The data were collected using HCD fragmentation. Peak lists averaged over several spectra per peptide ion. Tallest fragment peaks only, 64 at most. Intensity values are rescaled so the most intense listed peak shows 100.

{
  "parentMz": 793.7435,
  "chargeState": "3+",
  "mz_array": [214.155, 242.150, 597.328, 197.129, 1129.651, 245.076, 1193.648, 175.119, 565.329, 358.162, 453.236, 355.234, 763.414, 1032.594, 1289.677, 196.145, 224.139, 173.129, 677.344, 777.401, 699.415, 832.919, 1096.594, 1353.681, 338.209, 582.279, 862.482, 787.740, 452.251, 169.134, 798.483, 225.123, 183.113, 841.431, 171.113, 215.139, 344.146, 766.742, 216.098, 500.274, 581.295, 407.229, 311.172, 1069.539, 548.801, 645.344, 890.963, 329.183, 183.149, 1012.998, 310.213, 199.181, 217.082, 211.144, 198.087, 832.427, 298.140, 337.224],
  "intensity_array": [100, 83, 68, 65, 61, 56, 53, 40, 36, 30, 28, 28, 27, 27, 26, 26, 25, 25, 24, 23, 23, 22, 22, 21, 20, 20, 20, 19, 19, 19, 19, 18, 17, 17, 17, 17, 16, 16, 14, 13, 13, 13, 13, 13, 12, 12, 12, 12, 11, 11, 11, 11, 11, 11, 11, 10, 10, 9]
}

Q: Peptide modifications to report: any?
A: Yes, report carbamidomethylation on C10 and oxidation on M17.

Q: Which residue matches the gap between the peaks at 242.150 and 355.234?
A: The peaks are 113.084 apart, matching leucine or isoleucine (L/I) with residue mass 113.084.

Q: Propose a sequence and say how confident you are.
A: QLLDEVQSIC[Carbamidomethyl]PPHVTIM[Oxidation]QVR (very strong)

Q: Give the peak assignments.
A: {"y1": 175.119, "y6": 763.414, "y7": 862.482, "y8 2+": 500.274, "y9": 1096.594, "y9 2+": 548.801, "y10": 1193.648, "y10 2+": 597.328, "y11": 1353.681, "y11 2+": 677.344, "y13 2+": 777.401, "y14 2+": 841.431, "y15 2+": 890.963, "y17 2+": 1012.998, "y18 2+": 1069.539, "b2": 242.150, "b3": 355.234, "y5-NH3": 645.344, "y6-CH4SO": 699.415, "y7-CH4SO": 798.483, "y9-CH4SO": 1032.594, "y10-CH4SO": 1129.651, "y10-CH4SO 2+": 565.329, "y11-CH4SO": 1289.677, "y14-H2O 2+": 832.427, "y14-NH3 2+": 832.919, "b2-H2O": 224.139, "b2-NH3": 225.123, "b3-H2O": 337.224, "b3-NH3": 338.209, "b4-H2O": 452.251, "b4-NH3": 453.236, "b5-H2O": 581.295, "b5-NH3": 582.279, "a2": 214.155, "precursor-H2O 3+": 787.740, "TI-H2O internal": 197.129, "QS-H2O internal": 198.087, "TI internal": 215.139, "QS internal": 216.098, "DE-CO internal": 217.082, "DE internal": 245.076, "QSI-H2O internal": 311.172, "QSI internal": 329.183, "DEV internal": 344.146, "LDE internal": 358.162}

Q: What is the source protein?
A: UTP--glucose-1-phosphate uridylyltransferase (galU, P0AEP3), residues 89 to 108.

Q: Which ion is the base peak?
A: The ion observed at m/z 214.155 is a2. It represents the first 2 residues (QL), charge 1+, minus CO.

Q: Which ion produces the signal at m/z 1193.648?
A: mz=1193.648; ion=y10; description=the last 10 residues (PPHVTIMQVR), charge 1+